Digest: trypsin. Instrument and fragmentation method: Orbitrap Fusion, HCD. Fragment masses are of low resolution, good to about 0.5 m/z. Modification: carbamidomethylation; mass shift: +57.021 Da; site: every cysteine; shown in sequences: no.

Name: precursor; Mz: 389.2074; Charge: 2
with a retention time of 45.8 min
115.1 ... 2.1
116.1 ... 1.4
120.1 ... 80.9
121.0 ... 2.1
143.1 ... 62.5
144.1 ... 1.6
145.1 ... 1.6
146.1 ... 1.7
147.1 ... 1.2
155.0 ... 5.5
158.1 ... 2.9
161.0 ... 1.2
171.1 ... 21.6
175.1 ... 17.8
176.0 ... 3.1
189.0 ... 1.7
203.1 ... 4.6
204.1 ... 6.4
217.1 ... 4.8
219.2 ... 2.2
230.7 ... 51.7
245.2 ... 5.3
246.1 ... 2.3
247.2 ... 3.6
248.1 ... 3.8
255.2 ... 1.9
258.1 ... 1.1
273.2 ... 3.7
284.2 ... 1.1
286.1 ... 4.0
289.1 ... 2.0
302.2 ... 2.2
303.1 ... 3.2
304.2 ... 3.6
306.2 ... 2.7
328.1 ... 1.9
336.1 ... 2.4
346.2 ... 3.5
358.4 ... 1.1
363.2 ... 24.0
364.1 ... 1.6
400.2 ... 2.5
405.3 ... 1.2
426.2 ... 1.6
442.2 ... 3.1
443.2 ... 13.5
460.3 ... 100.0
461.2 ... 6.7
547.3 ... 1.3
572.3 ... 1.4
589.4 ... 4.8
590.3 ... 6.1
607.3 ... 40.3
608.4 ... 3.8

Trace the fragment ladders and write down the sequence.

The neutral mass of the precursor (m/z 389.2074, 2+) is 776.400 Da.

For the y series, read from the C-terminus and start from water plus a proton (19.018):
y1 175.1: +156.1 = R
y2 306.2: +131.1 = M
y3 363.2: +57.0 = G
y4 460.3: +97.1 = P
y5 607.3: +147.0 = F
End of the y ladder to MH+: 170.1 = possibly A + V, or G + L/I

These steps get as far as [170.1]FPGMR, leaving the gaps open.

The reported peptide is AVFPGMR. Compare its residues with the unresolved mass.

Gap 170.1 -> AV (170.106)
The whole peptide comes to 776.400 Da, against 776.400 measured.

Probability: 99%
Labelled peaks: 175.1: y1 +R, 306.2: y2 +M, 363.2: y3 +G, 460.3: y4 +P, 230.7: y4^2, 607.3: y5 +F, 304.2: y5^2, 171.1: b2 +AV, 158.1: y1-17, 346.2: y3-17, 442.2: y4-18, 443.2: y4-17, 590.3: y5-17, 143.1: a2, 120.1: immonium F, 364.1: y3 13C, 461.2: y4 13C, 608.4: y5 13C